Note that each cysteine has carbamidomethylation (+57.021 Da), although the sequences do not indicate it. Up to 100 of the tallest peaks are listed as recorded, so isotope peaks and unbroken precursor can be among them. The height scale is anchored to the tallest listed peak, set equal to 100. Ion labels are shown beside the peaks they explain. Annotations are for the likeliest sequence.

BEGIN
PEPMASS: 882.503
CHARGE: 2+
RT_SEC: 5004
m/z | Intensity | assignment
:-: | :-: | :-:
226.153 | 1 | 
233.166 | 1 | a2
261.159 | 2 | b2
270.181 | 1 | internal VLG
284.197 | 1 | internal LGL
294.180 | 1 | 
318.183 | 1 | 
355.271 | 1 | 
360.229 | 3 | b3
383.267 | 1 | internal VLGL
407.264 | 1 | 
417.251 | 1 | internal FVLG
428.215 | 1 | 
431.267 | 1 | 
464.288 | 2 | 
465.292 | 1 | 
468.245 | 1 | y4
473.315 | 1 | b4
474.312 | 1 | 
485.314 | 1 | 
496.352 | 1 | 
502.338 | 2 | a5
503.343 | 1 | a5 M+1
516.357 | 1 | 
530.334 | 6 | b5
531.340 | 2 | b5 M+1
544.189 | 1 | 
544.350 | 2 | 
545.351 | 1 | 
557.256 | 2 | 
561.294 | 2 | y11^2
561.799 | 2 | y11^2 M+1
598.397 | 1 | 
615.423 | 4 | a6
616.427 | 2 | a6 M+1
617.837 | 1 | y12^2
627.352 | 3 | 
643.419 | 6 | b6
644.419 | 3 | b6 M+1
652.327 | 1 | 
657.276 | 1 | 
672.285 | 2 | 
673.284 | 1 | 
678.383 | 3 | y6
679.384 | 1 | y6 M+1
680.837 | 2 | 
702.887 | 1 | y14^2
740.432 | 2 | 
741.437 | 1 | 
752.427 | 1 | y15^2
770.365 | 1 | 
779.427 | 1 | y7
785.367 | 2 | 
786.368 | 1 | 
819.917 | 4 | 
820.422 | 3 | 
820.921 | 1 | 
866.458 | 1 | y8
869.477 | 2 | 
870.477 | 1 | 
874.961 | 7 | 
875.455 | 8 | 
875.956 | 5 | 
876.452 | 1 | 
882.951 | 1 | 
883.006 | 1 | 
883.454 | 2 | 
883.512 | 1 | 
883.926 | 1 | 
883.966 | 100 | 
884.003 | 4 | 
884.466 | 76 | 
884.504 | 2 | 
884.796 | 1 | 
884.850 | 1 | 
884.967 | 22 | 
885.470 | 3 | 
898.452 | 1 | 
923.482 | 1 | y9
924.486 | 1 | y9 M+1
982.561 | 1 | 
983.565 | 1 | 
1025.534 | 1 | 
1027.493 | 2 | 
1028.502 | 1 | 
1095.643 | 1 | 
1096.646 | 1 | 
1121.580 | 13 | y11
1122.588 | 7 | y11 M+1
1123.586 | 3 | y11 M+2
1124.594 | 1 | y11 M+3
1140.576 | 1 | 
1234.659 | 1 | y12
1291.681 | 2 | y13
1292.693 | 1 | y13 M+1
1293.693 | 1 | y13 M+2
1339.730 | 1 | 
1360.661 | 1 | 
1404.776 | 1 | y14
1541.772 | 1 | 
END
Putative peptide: LFVLGLPTGSTPLGTYK - 99%
Modified residues: none | Molecular formula: C84H134N18O23 | Explained intensity: 21% | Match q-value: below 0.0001

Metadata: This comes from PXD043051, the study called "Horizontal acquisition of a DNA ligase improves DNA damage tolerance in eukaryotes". Biological source: Adineta vaga. Sample details: material: whole animal soluble protein extract. Cleavage enzyme: trypsin. Mass spectrometer used: timsTOF Pro.